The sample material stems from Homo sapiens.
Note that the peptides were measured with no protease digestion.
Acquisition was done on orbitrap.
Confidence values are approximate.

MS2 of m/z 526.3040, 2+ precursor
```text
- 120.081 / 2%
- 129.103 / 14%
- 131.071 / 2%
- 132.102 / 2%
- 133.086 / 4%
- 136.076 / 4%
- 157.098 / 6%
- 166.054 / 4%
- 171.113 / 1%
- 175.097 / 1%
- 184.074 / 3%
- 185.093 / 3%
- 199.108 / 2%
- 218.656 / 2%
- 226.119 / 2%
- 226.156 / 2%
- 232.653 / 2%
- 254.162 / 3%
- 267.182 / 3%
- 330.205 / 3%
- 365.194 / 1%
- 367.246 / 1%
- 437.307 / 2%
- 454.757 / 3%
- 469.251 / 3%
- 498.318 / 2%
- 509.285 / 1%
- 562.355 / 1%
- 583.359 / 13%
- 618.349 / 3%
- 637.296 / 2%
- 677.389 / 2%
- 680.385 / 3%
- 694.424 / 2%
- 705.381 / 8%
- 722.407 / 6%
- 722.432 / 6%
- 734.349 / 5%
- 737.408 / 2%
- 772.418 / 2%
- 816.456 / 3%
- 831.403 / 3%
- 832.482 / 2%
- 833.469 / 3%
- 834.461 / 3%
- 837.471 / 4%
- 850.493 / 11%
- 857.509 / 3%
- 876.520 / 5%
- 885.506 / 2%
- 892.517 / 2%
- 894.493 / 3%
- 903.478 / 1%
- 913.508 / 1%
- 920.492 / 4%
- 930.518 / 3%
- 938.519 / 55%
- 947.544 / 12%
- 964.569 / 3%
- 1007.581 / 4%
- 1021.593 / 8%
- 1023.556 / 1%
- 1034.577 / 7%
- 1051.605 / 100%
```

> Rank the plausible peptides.
SPQRPRPTL - 99%

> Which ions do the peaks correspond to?
y1+ at 132.102 | a2+ at 157.098 | b2+ at 185.093 | y3+ at 330.205 | b4+ at 469.251 | y5+ at 583.359 | b6-NH3+ at 705.381 | b6+ at 722.407 | y6-NH3+ at 722.432 | y7-NH3+ at 850.493 | b8-NH3+ at 903.478 | y8-NH3+ at 947.544 | y8+ at 964.569 | prec+ at 1051.605